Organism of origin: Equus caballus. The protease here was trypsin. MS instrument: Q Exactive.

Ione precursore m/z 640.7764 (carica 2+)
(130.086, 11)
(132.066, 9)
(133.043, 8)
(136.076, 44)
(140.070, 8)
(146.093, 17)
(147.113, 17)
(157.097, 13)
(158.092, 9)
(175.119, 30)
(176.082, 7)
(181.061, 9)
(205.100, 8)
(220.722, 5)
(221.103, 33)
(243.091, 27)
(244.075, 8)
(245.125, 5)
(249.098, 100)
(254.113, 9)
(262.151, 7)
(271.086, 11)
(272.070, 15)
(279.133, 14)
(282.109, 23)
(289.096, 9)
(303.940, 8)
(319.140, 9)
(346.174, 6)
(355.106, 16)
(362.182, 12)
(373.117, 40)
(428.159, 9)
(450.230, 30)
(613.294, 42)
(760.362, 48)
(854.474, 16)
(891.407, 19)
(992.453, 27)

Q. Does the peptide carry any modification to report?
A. Yes - carbamidomethylation on C2.

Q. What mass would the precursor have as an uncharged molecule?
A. Multiplying (m/z − 1.00728) by 2 gives a neutral mass of 1279.538 Da.

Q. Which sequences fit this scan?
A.
- QC(cam)TMFYSTSR	confident

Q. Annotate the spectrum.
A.
133.043 → imm(C(cam))
136.076 → imm(Y)
158.092 → y1-NH3+
175.119 → y1+
245.125 → y2-NH3+
262.151 → y2+
271.086 → b2-H2O+
272.070 → b2-NH3+
289.096 → b2+
346.174 → y3-NH3+
373.117 → b3-NH3+
450.230 → y4+
613.294 → y5+
760.362 → y6+
891.407 → y7+
992.453 → y8+

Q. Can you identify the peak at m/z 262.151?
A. Peak m/z 262.151 -> y2+: the last 2 residues (SR), charge 1+.